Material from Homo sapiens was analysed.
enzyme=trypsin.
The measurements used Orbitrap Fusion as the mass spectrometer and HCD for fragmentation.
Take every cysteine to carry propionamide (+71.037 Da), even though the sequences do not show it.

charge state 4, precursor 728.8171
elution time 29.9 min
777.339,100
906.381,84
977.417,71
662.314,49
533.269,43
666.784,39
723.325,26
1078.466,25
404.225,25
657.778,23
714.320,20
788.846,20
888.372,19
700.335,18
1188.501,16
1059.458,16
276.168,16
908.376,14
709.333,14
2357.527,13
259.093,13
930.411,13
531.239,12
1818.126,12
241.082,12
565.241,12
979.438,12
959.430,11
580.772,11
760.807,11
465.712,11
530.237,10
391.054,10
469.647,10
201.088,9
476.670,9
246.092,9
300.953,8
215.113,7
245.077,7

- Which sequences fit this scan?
  * KREEEEEEEGSIMNGSTAEDEEQTR | 0.99

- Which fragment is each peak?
  int(AE) at 201.088, int(EE-H2O) at 241.082, int(ED) at 245.077, int(MN) at 246.092, int(EE) at 259.093, y2 at 276.168, y3 at 404.225, b7 2+ at 465.712, b8 2+ at 530.237, y4 at 533.269, b11-H2O 2+ at 657.778, y5 at 662.314, b11 2+ at 666.784, b12-H2O 2+ at 714.320, b12 2+ at 723.325, y6 at 777.339, b13 2+ at 788.846, y7-H2O at 888.372, y7 at 906.381, b7 at 930.411, y8 at 977.417, b8 at 1059.458, y9 at 1078.466, b9 at 1188.501

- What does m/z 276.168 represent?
  You are looking at y2 at m/z 276.168, which corresponds to the last 2 residues (TR), charge 1+.

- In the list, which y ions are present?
  y2, y3, y4, y5, y6, y7, y8 and y9.

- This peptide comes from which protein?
  Nexilin (NEXN, Q0ZGT2), residues 554 to 578.